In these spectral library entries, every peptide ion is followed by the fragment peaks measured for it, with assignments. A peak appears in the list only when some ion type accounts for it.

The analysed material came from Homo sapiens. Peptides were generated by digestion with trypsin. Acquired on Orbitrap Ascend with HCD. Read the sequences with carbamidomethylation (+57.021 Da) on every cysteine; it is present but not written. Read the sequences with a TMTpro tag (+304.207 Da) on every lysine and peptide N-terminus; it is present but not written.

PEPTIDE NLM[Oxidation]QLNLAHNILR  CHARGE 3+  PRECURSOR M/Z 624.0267
110.071 : 49 "Imm-H"
175.119 : 36 "y_1"
323.146 : 17 "internal AHN"
326.699 : 18 "y_5^2+"
365.193 : 13 "internal HNI"
401.287 : 16 "y_3"
419.258 : 54 "b_1"
515.330 : 29 "y_4"
532.342 : 100 "b_2"
615.378 : 17 "b_3-CH4SO"
652.387 : 66 "y_5"
679.375 : 58 "b_3"
723.426 : 50 "y_6"
743.435 : 23 "b_4-CH4SO"
807.432 : 48 "b_4"
836.506 : 34 "y_7"
950.552 : 87 "y_8"
1063.633 : 28 "y_9"
Est. probability: 99%

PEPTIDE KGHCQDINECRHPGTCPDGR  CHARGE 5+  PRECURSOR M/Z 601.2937
110.071 : 20 "Imm-H"
155.082 : 5 "internal PG"
158.093 : 6 "y_1-NH3"
175.119 : 6 "y_1"
215.114 : 5 "y_2-NH3"
232.141 : 100 "y_2"
364.548 : 7 "b_4^3+"
397.773 : 11 "b_2^2+"
404.124 : 6 "internal CQD"
407.234 : 10 "b_5^3+"
421.185 : 7 "y_8-H2O^2+"
430.190 : 24 "y_8^2+"
444.220 : 21 "y_4"
445.576 : 71 "b_6^3+"
466.302 : 43 "b_3^2+"
546.318 : 9 "b_4^2+"
556.916 : 7 "y_14^3+"
597.691 : 8 "parent-H2O^5+"
597.890 : 15 "parent-NH3^5+"
598.090 : 7 "parent-NH3^5+ M+1"
604.251 : 10 "y_5"
628.240 : 6 "internal PGTCPD"
656.786 : 18 "y_11^2+"
667.861 : 29 "b_6^2+"
669.677 : 21 "b_11^3+"
691.287 : 5 "y_17^3+"
705.299 : 10 "y_6"
715.363 : 25 "b_12^3+"
721.307 : 12 "y_12^2+"
762.320 : 19 "y_7"
769.815 : 8 "y_13-NH3^2+"
778.328 : 49 "y_13^2+"
834.870 : 26 "y_14^2+"
859.373 : 27 "y_8"
883.872 : 5 "y_15-NH3^2+"
892.384 : 25 "y_15^2+"
947.902 : 6 "y_16-NH3^2+"
956.413 : 10 "y_16^2+"
996.432 : 8 "y_9"
1036.428 : 9 "y_17^2+"
Est. probability: 99%

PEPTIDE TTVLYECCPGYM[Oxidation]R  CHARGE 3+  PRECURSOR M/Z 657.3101
136.076 : 100 "Imm-Y"
155.082 : 10 "internal PG"
175.119 : 17 "y_1"
265.119 : 10 "internal YE-CO"
293.114 : 10 "internal YE"
305.215 : 10 "tag ion"
406.262 : 8 "b_1"
489.299 : 12 "b_2-H2O"
507.310 : 32 "b_2"
575.294 : 43 "y_5-CH4SO"
578.384 : 16 "a_3"
588.365 : 13 "b_3-H2O"
606.378 : 79 "b_3"
639.292 : 36 "y_5"
719.462 : 93 "b_4"
735.323 : 15 "y_6-CH4SO"
799.323 : 7 "y_6"
882.525 : 15 "b_5"
895.355 : 33 "y_7-CH4SO"
959.354 : 15 "y_7"
1011.566 : 17 "b_6"
1024.396 : 15 "y_8-CH4SO"
1187.460 : 10 "y_9-CH4SO"
Est. probability: 98%